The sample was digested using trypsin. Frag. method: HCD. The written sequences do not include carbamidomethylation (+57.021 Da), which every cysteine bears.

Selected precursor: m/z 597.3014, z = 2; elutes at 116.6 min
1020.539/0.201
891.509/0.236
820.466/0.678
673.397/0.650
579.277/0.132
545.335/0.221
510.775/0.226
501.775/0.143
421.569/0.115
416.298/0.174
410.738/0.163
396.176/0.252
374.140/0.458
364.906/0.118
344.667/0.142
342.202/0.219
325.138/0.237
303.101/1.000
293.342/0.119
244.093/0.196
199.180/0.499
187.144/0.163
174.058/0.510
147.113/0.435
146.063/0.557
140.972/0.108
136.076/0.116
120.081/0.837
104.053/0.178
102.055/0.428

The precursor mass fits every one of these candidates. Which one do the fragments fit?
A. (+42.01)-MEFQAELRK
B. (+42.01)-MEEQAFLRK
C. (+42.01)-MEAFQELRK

Choice C ((+42.01)-MEAFQELRK). Counting the matched b and y ions gives 8 for A, 7 for B and 12 for C.

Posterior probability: 0.99
Peak identities: 102.06 [imm(E)], 104.05 [imm(M)], 120.08 [imm(F)], 146.06 [a1], 147.11 [y1], 174.06 [b1], 303.10 [b2], 374.14 [b3], 410.74 [y6 2+], 416.30 [y3], 501.78 [y8-H2O 2+], 510.78 [y8 2+], 545.34 [y4], 673.40 [y5], 820.47 [y6], 891.51 [y7], 1020.54 [y8]